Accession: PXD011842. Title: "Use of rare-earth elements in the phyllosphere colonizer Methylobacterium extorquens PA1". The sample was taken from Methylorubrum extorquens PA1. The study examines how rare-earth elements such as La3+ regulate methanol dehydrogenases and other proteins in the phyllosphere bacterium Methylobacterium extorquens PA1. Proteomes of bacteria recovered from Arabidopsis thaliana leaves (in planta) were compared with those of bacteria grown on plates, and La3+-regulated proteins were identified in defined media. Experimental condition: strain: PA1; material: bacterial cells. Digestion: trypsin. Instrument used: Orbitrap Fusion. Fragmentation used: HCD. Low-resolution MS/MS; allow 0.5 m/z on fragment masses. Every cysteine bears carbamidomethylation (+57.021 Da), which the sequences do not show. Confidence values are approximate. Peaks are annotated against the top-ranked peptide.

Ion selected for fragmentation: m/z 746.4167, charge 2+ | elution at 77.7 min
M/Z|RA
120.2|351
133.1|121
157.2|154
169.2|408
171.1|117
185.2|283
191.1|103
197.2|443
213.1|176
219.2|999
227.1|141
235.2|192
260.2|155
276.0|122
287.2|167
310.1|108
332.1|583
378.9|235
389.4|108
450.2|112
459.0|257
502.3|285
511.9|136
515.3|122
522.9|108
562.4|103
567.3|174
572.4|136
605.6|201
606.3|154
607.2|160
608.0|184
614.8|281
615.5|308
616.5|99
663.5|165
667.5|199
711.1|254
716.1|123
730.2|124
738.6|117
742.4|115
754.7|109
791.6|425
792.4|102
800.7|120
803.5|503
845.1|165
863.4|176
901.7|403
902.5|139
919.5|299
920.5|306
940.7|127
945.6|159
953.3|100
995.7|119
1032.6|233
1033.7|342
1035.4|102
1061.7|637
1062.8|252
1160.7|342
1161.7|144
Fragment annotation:
ion	m/z
y2 +EK	276.0
y3 +L	389.4
y4 +L	502.3
y5 +L	615.5
y7 +NA	800.7
y8 +T	901.7
y9 +C	1061.7
y10 +V	1160.7
b2 +FA	219.2
b3 +I	332.1
a2	191.1
y5 iso1	616.5
y8 iso1	902.5
y9 iso1	1062.8
y10 iso1	1161.7
Call: FAIVCTNALLLEK
Estimated probability: 0.99
Other possibilities: none
Modified residues: only the fixed ones
Explained intensity: 33%
Backbone bonds with an ion: 9 of 12
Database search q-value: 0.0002
From protein: Adenosyl-hopene transferase HpnH (hpnH, A0A1S1P3Y7)
Taxon: Methylorubrum extorquens
Precursor neutral mass: 1490.819 Da
Residues the ladder does not order: F1-A2, N7-A8, E12-K13